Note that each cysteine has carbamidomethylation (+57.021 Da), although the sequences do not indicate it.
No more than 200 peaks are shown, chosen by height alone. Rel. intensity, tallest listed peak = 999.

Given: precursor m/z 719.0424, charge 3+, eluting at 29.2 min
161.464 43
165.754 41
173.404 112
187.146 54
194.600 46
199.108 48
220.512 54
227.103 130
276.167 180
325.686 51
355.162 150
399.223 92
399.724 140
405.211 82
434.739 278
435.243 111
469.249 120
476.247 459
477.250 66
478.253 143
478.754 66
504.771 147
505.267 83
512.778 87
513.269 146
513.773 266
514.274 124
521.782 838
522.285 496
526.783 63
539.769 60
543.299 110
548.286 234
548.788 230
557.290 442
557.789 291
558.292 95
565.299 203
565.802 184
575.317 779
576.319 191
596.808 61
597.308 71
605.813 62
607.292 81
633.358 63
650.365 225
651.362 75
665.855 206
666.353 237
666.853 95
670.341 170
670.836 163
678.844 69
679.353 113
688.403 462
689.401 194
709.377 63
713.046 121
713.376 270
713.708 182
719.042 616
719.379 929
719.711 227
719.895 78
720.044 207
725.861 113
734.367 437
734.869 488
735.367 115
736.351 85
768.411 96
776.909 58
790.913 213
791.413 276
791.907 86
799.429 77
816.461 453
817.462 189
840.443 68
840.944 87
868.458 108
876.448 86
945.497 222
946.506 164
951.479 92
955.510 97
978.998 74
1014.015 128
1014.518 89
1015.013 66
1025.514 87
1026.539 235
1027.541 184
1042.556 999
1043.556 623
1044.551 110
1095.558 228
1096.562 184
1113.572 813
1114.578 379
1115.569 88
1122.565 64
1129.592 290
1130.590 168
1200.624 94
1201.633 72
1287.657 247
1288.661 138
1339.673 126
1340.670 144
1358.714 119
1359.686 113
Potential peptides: {"KAELAHFASASPEQIVAETR": "99%"}
Modified residues: none
Molecular formula: C94H151N27O31
Calculated mass: 2154.1069 Da
Error: -0.7 ppm
Matched intensity: 87%
Cleavages seen: 14 of 19
Protein's organism: Ferrimicrobium acidiphilum
Peak assignments: {"199.108": "internal PE-CO", "227.103": "internal PE", "276.167": "y2", "325.686": "b6++", "355.162": "internal PEQ", "399.223": "b7++", "399.724": "y7-H2O++", "405.211": "y3", "434.739": "b8++", "435.243": "b8++ iso1", "469.249": "b9-H2O++", "476.247": "y4", "477.250": "y4 iso1", "478.253": "b9++", "478.754": "b9++ iso1", "504.771": "b10-H2O++", "505.267": "b10-NH3++", "512.778": "y9-H2O++", "513.269": "y9-NH3++", "513.773": "b10++", "514.274": "b10++ iso1", "521.782": "y9++", "522.285": "y9++ iso1", "548.286": "b11-H2O++", "548.788": "b11-H2O++ iso1", "557.290": "b11++", "557.789": "b11++ iso1", "558.292": "b11++ iso2", "565.299": "y10++", "565.802": "y10++ iso1", "575.317": "y5", "576.319": "y5 iso1", "596.808": "b12-H2O++", "597.308": "b12-NH3++", "605.813": "b12++", "650.365": "b6", "670.341": "b13++", "670.836": "b13++ iso1", "688.403": "y6", "689.401": "y6 iso1", "713.046": "precursor-H2O+++", "713.376": "precursor-NH3+++", "713.708": "precursor-NH3+++ iso1", "719.042": "precursor+++", "719.379": "precursor+++ iso1", "719.711": "precursor+++ iso2", "720.044": "precursor+++ iso3", "725.861": "b14-NH3++", "734.367": "b14++", "734.869": "b14++ iso1", "735.367": "b14++ iso2", "790.913": "b15++", "791.413": "b15++ iso1", "799.429": "y7-NH3", "816.461": "y7", "817.462": "y7 iso1", "840.443": "b16++", "840.944": "b16++ iso1", "945.497": "y8", "946.506": "y8 iso1", "955.510": "b9", "1014.015": "y19++", "1014.518": "y19++ iso1", "1015.013": "y19++ iso2", "1026.539": "b10", "1027.541": "b10 iso1", "1042.556": "y9", "1043.556": "y9 iso1", "1044.551": "y9 iso2", "1095.558": "b11-H2O", "1096.562": "b11-H2O iso1", "1113.572": "b11", "1114.578": "b11 iso1", "1129.592": "y10", "1130.590": "y10 iso1", "1200.624": "y11", "1201.633": "y11 iso1", "1287.657": "y12", "1288.661": "y12 iso1", "1339.673": "b13", "1340.670": "y13-H2O"}

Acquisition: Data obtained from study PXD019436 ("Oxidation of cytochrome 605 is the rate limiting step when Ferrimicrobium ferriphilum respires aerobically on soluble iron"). The material is from Ferrimicrobium acidiphilum DSM 19497. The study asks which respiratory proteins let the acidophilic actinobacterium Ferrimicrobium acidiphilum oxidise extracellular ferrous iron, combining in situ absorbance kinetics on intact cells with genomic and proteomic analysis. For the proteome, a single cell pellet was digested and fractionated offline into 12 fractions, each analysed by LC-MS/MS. Conditions of this sample: strain: DSM 19497; material: cells. Proteolysis was carried out with trypsin. Acquisition: HCD on Orbitrap Fusion.